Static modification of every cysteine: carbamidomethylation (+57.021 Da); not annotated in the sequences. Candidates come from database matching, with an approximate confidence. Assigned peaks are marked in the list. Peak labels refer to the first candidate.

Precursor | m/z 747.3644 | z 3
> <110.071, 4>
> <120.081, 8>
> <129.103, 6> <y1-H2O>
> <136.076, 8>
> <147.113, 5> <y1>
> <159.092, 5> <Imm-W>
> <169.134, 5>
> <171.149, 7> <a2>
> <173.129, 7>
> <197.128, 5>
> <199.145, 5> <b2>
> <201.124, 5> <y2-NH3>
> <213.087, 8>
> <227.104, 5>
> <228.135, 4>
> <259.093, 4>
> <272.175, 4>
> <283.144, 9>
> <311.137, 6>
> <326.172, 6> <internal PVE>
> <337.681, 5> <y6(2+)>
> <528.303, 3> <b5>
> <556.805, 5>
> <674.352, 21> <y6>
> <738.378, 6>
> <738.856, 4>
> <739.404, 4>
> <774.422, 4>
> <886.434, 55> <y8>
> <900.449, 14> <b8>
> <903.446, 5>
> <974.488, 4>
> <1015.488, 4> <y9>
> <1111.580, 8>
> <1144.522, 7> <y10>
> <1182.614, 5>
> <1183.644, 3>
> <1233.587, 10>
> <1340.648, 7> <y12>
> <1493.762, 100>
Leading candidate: VVTVEWADPVEEPDPEVMAK
Confidence: fairly confident, 90%
Elemental formula: C100H154N22O34S
Calculated mass: 2239.0719 Da
Precursor mass error: -0.2 ppm
Intensity explained: 40%
Bond coverage: 8 of 19
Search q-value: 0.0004
Taxon: Homo sapiens
Order not fixed by the main ion series: T3-E5, W6-D8, P9-V10, P13-D14, P15-A19

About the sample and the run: The sample was sourced from Homo sapiens. The study asks how the ubiquitin ligase adaptor SPOP modifies ZMYND8 in clear cell renal cell carcinoma and drives mTOR inhibitor resistance. For this dataset, tagged ZMYND8 was co-expressed with ubiquitin and SPOP in 293T cells and immunopurified (anti-HA or anti-Flag) to map ubiquitination sites. Recorded for this sample: strain: HEK293T; material: cell lysate immunoprecipitate; genotype: overexpression of tagged ZMYND8, ubiquitin and SPOP. Peptides were generated by digestion with trypsin. Spectra from LTQ Orbitrap Elite. Where isotope peaks gave a fragment's charge, it was converted to its singly charged m/z.